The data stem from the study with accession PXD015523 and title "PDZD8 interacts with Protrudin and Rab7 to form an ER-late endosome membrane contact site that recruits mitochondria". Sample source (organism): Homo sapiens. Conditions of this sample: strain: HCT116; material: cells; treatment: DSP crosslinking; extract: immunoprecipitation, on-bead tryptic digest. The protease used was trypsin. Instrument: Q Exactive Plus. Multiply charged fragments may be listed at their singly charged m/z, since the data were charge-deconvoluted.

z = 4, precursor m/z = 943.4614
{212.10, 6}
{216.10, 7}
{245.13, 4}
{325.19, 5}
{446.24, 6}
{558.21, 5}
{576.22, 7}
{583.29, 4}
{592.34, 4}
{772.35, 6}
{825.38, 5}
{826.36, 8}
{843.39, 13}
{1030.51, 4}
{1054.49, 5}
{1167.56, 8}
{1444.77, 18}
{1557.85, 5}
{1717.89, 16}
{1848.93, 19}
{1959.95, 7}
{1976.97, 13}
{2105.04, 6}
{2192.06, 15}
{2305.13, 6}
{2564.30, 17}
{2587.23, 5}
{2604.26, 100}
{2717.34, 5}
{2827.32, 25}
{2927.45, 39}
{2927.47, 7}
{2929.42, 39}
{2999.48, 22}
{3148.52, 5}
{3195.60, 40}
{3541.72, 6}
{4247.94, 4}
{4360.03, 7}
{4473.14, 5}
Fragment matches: [(212.10, "internal PN"), (216.10, "b2"), (325.19, "internal PNL"), (446.24, "y4"), (558.21, "b6-H2O"), (576.22, "b6"), (583.29, "y5"), (592.34, "internal PVAPNL"), (772.35, "b8"), (825.38, "b9-H2O"), (826.36, "b9-NH3"), (843.39, "b9"), (1167.56, "b12"), (1444.77, "y14"), (1557.85, "y15"), (1717.89, "y16"), (1848.93, "y17"), (1959.95, "y18-NH3"), (1976.97, "y18"), (2105.04, "y19"), (2192.06, "y20"), (2305.13, "y21"), (2587.23, "y24-NH3"), (2604.26, "y24"), (2717.34, "y25"), (2999.48, "y28"), (3195.60, "y30")]
Possible identities:
- NTSGSEPVAPNLPSDLSQQMC[Carbamidomethyl]LPASHAVSVIHPSSR [90%]
PTMs: carbamidomethylation on C21
Precursor error: +0.3 ppm
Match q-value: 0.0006
From protein: WASP homolog-associated protein with actin, membranes and microtubules (WHAMM, Q8TF30)
Position in protein: 556-591
Taxon: Homo sapiens
Neutral mass: 3769.816 Da